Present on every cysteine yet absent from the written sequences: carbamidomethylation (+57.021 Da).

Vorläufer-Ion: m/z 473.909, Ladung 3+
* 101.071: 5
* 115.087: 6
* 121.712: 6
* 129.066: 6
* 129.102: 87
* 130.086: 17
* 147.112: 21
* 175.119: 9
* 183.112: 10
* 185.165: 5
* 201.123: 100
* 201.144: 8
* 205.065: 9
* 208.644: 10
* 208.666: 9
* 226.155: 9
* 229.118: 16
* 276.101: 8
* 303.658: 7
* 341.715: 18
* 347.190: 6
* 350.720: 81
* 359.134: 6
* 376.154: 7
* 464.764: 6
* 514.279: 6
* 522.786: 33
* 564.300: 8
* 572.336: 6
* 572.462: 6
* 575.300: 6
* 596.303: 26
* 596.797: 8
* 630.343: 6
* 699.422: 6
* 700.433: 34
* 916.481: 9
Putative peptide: DLM[Oxidation]GATDPKKAEK (0.90)
PTMs: oxidation on M3
Chemical formula: C59H102N16O22S
Theoretical neutral mass: 1418.7075 Da
Explained intensity: 79%
Bonds covered: 5 of 12
Residues the ladder does not order: D1-L2, G4-D7, P8-K10, A11-E12
Fragment matches: 101.07 -> GA-CO internal; 129.07 -> GA internal; 129.10 -> y1-H2O; 130.09 -> y1-NH3; 147.11 -> y1; 201.12 -> a2; 205.07 -> M[Oxidation]G internal; 226.16 -> PK internal; 229.12 -> b2; 276.10 -> M[Oxidation]GA internal; 341.72 -> y6-H2O 2+; 347.19 -> y3; 350.72 -> y6 2+; 376.15 -> b3; 522.79 -> y10 2+; 564.30 -> y11-CH4SO 2+; 596.30 -> y11 2+; 700.43 -> y6

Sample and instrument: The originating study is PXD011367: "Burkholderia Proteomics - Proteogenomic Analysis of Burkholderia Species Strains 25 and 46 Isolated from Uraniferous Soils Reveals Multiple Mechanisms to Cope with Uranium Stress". The specimen is from Burkholderia sp. H5.7(2011). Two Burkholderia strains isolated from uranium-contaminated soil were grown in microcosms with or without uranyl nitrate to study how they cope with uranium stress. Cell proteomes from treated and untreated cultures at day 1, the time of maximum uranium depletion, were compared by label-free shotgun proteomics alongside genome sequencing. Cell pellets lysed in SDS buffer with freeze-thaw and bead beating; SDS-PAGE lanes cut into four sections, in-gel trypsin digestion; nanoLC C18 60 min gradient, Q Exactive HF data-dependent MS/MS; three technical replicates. Recorded for this sample: strain: SRS-46; genome: SAMN08567954; material: cells; treatment: uranyl nitrate; dose: 1000 µM uranium; time: 1 day; medium: 4 M medium with 0.04% yeast extract. The proteins had been digested by trypsin.